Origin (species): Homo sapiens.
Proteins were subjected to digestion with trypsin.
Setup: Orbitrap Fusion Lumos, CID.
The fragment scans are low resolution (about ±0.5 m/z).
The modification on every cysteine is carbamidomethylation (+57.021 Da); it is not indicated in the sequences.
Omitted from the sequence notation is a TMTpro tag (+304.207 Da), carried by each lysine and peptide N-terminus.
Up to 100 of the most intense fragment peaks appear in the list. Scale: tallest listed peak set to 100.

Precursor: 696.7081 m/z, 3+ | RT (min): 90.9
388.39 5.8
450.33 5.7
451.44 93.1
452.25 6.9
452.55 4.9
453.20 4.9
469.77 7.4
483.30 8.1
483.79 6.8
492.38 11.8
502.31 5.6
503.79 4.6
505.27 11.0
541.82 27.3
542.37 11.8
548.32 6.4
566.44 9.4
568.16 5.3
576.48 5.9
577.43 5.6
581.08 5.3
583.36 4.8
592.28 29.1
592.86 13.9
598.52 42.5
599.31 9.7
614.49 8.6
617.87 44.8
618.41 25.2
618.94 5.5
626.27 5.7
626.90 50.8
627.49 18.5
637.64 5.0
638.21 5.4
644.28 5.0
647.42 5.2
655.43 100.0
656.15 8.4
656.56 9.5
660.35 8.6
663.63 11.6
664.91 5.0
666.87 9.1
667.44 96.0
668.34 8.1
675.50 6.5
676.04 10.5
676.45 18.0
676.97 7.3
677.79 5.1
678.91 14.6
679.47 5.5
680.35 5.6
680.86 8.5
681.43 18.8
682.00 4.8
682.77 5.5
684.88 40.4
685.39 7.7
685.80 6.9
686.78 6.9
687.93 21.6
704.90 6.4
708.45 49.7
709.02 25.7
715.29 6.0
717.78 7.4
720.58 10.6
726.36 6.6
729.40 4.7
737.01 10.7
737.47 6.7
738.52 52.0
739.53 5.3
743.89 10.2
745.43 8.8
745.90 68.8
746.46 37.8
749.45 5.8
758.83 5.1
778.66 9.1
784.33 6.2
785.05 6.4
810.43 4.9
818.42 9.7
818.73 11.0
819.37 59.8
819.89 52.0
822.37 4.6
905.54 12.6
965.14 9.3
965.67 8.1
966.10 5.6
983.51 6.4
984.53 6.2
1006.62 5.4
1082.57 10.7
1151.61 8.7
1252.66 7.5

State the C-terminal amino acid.
That is lysine (K).

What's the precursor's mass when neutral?
Neutral mass: 2087.102 Da; formula: (m/z − 1.00728) × 3.

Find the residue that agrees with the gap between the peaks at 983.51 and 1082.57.
Delta = 99.06; match: valine (V) (residue mass 99.07).

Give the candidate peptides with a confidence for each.
  DLSFSEVTSYGFK (almost certain)

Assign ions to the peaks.
y1 451.44
y2 598.52
y3 655.43
y4 818.73
y5 905.54
y6 1006.62
y8(2+) 617.87
y11(2+) 778.66
b6 983.51
b6(2+) 492.38
b7 1082.57
b7(2+) 541.82
b11(2+) 745.90
b12(2+) 819.37
b4-H2O 749.45
b6-H2O(2+) 483.30
b9-H2O(2+) 626.90
b10-H2O(2+) 708.45
b11-H2O(2+) 737.01
a2 505.27
b8(2+) or a3 592.28
y1 M+1 452.25

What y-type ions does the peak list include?
y1, y2, y3, y4, y5, y6, y8 and y11.

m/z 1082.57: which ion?
What appears at m/z 1082.57 is b7, namely the first 7 residues (DLSFSEV), charge 1+.

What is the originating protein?
Collagen alpha-1(XII) chain (COL12A1, Q99715), residues 637 to 649.

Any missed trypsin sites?
Zero.